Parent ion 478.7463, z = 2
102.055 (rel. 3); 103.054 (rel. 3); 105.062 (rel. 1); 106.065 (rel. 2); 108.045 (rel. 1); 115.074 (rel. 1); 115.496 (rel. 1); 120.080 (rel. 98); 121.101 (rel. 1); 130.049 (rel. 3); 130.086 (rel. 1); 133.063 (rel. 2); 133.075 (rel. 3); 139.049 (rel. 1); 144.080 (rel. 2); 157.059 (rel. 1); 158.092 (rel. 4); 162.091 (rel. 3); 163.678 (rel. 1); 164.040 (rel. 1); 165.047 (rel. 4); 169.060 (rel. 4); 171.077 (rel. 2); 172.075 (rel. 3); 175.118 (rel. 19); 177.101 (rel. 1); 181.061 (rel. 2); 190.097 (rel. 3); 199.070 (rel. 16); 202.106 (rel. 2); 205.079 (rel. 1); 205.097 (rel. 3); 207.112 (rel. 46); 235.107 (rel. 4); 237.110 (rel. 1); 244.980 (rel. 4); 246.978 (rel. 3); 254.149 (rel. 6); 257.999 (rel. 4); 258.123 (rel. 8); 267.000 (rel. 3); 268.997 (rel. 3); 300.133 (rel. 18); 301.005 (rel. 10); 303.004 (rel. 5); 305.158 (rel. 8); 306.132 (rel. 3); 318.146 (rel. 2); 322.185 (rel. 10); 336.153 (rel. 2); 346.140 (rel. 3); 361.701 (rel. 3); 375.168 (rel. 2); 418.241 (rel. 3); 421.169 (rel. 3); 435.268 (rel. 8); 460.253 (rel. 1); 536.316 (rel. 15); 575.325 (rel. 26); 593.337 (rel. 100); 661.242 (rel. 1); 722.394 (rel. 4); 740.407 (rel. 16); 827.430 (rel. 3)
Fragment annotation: y1 +R (175.118); y2 +F (322.185); y3 +L (435.268); y4 +T (536.316); y5 +G (593.337); y6 +F (740.407); y7 +S (827.430); b1 +[+42.0106]-S (130.049); b4 +SFG (421.169); y1-NH3 (158.092); y2-NH3 (305.158); y3-NH3 (418.241); y5-H2O (575.325); y6-H2O (722.394); y6-H2O 2+ (361.701); b2-H2O (199.070); b3-H2O (346.140); a1 (102.055); a3 (336.153); internal FG-CO (177.101); internal FG (205.097); internal SF-CO (207.112); internal SF (235.107); immonium F (120.080)
Best hit: [+42.0106]-SSFGTLFR
Probability correct: 0.99
Modified residues: acetylation on the N-terminus; Elemental formula: C44H65N11O13; Error: +1.8 ppm; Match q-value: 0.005; From protein: Chorismate synthase (DASC09_001790, A0AAV5QDU5); Position in protein: 2-9; Precursor neutral mass: 955.478 Da

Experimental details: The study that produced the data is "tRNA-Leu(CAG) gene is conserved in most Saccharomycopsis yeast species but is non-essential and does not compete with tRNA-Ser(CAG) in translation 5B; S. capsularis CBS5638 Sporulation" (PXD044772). Sample origin: Saccharomycopsis capsularis. The sample: strain: CBS5638; material: cells; treatment: sporulation; time: 24 days; medium: YM agar. The proteins were cleaved with trypsin. What were the spectra measured on? Q Exactive. Fragment peaks have been charge-reduced to 1+ wherever their charge could be determined.